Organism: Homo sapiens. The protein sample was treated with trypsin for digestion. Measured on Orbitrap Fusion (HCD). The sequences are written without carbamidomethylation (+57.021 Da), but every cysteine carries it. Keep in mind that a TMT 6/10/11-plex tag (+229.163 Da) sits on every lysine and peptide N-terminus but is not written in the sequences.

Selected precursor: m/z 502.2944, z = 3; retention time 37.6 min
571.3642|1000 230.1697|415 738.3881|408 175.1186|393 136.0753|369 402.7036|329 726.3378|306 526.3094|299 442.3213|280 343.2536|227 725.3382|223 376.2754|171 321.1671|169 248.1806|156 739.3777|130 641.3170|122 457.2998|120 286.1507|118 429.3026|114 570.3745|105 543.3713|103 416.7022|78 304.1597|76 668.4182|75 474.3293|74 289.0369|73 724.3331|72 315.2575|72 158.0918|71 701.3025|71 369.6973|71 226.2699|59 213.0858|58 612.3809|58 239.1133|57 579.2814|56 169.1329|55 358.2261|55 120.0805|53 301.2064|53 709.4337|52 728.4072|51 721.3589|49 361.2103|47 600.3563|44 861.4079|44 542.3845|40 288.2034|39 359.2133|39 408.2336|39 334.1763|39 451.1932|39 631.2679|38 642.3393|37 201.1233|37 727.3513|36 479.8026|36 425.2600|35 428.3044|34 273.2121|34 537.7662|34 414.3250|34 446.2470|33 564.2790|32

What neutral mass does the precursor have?
First m/z − 1.00728, then × 3: 1503.861 Da.

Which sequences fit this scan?
1) LVEPVPDTHLR (prob. 0.99)

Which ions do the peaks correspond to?
y1 at 175.1186, y2 at 288.2034, y3 at 425.2600, y4 at 526.3094, y6 at 738.3881, y6++ at 369.6973, b1 at 343.2536, b2 at 442.3213, b3 at 571.3642, b4 at 668.4182, y1-NH3 at 158.0918, y3-NH3 at 408.2336, y6-NH3 at 721.3589, a1 at 315.2575, a2 at 414.3250, a3 at 543.3713, int. PD at 213.0858, int. TH at 239.1133, int. PDTH at 451.1932, int. PDTHL at 564.2790, tag ion at 230.1697

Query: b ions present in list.
b1, b2, b3 and b4.

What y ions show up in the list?
y1, y2, y3, y4 and y6.